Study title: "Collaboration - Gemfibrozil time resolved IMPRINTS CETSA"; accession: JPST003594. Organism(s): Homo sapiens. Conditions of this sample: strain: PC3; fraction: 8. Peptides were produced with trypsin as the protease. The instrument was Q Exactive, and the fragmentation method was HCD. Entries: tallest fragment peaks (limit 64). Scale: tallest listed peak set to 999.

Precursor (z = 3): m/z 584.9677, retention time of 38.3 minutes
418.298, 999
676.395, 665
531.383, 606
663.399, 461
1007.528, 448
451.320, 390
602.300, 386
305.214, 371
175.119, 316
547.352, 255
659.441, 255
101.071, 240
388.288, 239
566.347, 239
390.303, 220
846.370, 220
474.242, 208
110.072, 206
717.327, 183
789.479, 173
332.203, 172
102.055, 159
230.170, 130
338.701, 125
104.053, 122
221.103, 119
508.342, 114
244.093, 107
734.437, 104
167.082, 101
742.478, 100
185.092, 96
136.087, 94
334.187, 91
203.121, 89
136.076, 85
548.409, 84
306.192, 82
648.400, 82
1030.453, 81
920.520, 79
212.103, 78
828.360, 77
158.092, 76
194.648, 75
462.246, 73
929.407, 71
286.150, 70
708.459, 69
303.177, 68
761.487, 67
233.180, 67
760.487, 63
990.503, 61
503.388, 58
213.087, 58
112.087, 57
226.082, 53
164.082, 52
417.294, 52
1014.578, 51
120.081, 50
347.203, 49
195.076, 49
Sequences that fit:
#1 (tmtpro)-LLQTM(ox)EDQGNQR, 99%
Modified residues: a TMTpro tag on the N-terminus and oxidation on M5
Elemental formula: C65[13C]7H122N20[15N]2O26S
Calculated monoisotopic mass: 1751.8797 Da
Matched intensity: 47%
Bonds covered: 10 of 11
Protein: Importin-5 (IPO5, O00410)
Species: Homo sapiens
Cleavage: one end was not made by the enzyme
Fragment matches:
418.298, 999 <b1>
676.395, 665 <none>
531.383, 606 <b2>
663.399, 461 <none>
1007.528, 448 <none>
451.320, 390 <none>
602.300, 386 <y5>
305.214, 371 <whole tag>
175.119, 316 <y1>
547.352, 255 <none>
659.441, 255 <b3>
101.071, 240 <Imm-Q>
388.288, 239 <none>
566.347, 239 <none>
390.303, 220 <a1>
846.370, 220 <y7>
474.242, 208 <y4>
110.072, 206 <none>
717.327, 183 <y6>
789.479, 173 <none>
332.203, 172 <none>
102.055, 159 <Imm-E>
230.170, 130 <none>
338.701, 125 <none>
104.053, 122 <Imm-M>
221.103, 119 <none>
508.342, 114 <none>
244.093, 107 <none>
734.437, 104 <none>
167.082, 101 <none>
742.478, 100 <b4-H2O>
185.092, 96 <none>
136.087, 94 <none>
334.187, 91 <none>
203.121, 89 <none>
136.076, 85 <none>
548.409, 84 <none>
306.192, 82 <none>
648.400, 82 <none>
1030.453, 81 <y9-CH4SO>
920.520, 79 <none>
212.103, 78 <none>
828.360, 77 <y7-H2O>
158.092, 76 <y1-NH3>
194.648, 75 <none>
462.246, 73 <none>
929.407, 71 <y8-CH4SO>
286.150, 70 <y2-NH3>
708.459, 69 <none>
303.177, 68 <y2>
761.487, 67 <none>
233.180, 67 <none>
760.487, 63 <b4>
990.503, 61 <none>
503.388, 58 <a2>
213.087, 58 <none>
112.087, 57 <Imm-R-NH3>
226.082, 53 <none>
164.082, 52 <none>
417.294, 52 <none>
1014.578, 51 <none>
120.081, 50 <none>
347.203, 49 <none>
195.076, 49 <none>